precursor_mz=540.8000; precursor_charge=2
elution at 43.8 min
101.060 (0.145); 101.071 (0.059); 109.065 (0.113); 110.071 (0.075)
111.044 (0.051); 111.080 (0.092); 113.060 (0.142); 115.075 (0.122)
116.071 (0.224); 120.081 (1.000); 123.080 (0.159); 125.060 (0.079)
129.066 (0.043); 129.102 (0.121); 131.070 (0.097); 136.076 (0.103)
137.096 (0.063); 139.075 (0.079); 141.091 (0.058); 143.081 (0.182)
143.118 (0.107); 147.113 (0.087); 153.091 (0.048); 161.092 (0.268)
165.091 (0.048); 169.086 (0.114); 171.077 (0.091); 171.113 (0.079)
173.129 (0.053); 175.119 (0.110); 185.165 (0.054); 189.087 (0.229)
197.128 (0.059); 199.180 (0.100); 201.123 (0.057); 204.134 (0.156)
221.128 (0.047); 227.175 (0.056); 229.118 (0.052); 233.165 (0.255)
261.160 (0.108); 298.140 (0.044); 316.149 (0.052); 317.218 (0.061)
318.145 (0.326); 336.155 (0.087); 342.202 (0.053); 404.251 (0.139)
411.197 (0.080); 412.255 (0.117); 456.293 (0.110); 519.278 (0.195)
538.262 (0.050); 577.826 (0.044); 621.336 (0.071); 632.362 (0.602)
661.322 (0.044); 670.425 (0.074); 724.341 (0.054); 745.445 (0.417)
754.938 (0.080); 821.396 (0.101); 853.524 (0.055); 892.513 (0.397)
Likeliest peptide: STFLLDSLGK (very high, 99%)
PTMs: none | Formula: C49H81N11O16 | Precursor mass error: -0.8 ppm | Matched intensity: 62% | Cleavages seen: 8 of 9
Assigned peaks:
101.060 (0.145) "unknown"; 101.071 (0.059) "unknown"; 109.065 (0.113) "unknown"; 110.071 (0.075) "unknown"
111.044 (0.051) "unknown"; 111.080 (0.092) "unknown"; 113.060 (0.142) "unknown"; 115.075 (0.122) "unknown"
116.071 (0.224) "unknown"; 120.081 (1.000) "imm(F)"; 123.080 (0.159) "unknown"; 125.060 (0.079) "unknown"
129.066 (0.043) "unknown"; 129.102 (0.121) "y1-18"; 131.070 (0.097) "unknown"; 136.076 (0.103) "unknown"
137.096 (0.063) "unknown"; 139.075 (0.079) "unknown"; 141.091 (0.058) "unknown"; 143.081 (0.182) "unknown"
143.118 (0.107) "internal LG-28"; 147.113 (0.087) "y1"; 153.091 (0.048) "unknown"; 161.092 (0.268) "a2"
165.091 (0.048) "unknown"; 169.086 (0.114) "unknown"; 171.077 (0.091) "b2-18"; 171.113 (0.079) "internal LG"
173.129 (0.053) "internal SL-28"; 175.119 (0.110) "unknown"; 185.165 (0.054) "unknown"; 189.087 (0.229) "b2"
197.128 (0.059) "unknown"; 199.180 (0.100) "internal LL-28"; 201.123 (0.057) "internal SL"; 204.134 (0.156) "y2"
221.128 (0.047) "unknown"; 227.175 (0.056) "internal LL"; 229.118 (0.052) "internal LD"; 233.165 (0.255) "internal FL-28"
261.160 (0.108) "internal FL"; 298.140 (0.044) "internal LDS-18"; 316.149 (0.052) "internal LDS"; 317.218 (0.061) "y3"
318.145 (0.326) "b3-18"; 336.155 (0.087) "b3"; 342.202 (0.053) "internal LLD"; 404.251 (0.139) "y4"
411.197 (0.080) "unknown"; 412.255 (0.117) "unknown"; 456.293 (0.110) "unknown"; 519.278 (0.195) "y5"
538.262 (0.050) "unknown"; 577.826 (0.044) "unknown"; 621.336 (0.071) "unknown"; 632.362 (0.602) "y6"
661.322 (0.044) "unknown"; 670.425 (0.074) "unknown"; 724.341 (0.054) "unknown"; 745.445 (0.417) "y7"
754.938 (0.080) "unknown"; 821.396 (0.101) "unknown"; 853.524 (0.055) "unknown"; 892.513 (0.397) "y8"

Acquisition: Peptides were produced with trypsin as the protease. Tandem mass spectra were obtained on Orbitrap Exploris 480 by means of HCD fragmentation.